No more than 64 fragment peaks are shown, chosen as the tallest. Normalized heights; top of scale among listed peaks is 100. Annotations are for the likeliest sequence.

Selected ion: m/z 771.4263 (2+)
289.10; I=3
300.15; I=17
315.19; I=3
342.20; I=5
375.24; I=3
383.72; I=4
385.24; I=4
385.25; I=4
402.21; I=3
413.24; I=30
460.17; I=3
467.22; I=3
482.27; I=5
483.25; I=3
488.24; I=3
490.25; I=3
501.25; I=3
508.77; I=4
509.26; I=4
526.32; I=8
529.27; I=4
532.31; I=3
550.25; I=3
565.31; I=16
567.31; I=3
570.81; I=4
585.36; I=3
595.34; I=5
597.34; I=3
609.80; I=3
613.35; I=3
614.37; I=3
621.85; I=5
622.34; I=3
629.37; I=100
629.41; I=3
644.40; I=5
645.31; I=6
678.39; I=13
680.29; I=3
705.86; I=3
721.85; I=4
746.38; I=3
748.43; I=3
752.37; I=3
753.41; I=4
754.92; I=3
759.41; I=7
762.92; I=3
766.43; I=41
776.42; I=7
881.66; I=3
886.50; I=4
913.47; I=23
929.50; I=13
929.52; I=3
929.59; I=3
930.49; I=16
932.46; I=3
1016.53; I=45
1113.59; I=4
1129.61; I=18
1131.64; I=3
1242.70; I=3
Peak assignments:
ion	m/z
y5	629.37
y6	766.43
y6^2+	383.72
y7	929.50
y8	1016.53
y8^2+	508.77
y9	1129.61
y9^2+	565.31
y10	1242.70
y10^2+	621.85
y11^2+	678.39
b3	300.15
b4	413.24
b5	526.32
b6	613.35
b7	776.42
b8	913.47
b6-18	595.34
a7	748.43
precursor-17^2+	762.92
internal DLI	342.20
Peptide: ADLILSYHPPIFR - very high, 99%
Monoisotopic mass: 1540.8402 Da
Precursor mass error: -1.4 ppm
Backbone bonds with an ion: 7 of 12
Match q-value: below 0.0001
Source protein: NIF3-like protein 1 (NIF3L1, Q9GZT8)
Protein positions: 86-98
Species: Homo sapiens
Measured neutral mass: 1540.838 Da

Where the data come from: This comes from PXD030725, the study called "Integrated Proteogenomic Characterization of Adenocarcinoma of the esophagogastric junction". Source species: Homo sapiens. Sample details: material: esophagogastric junction tissue. Proteins were digested with trypsin. The spectra were recorded on autoflex.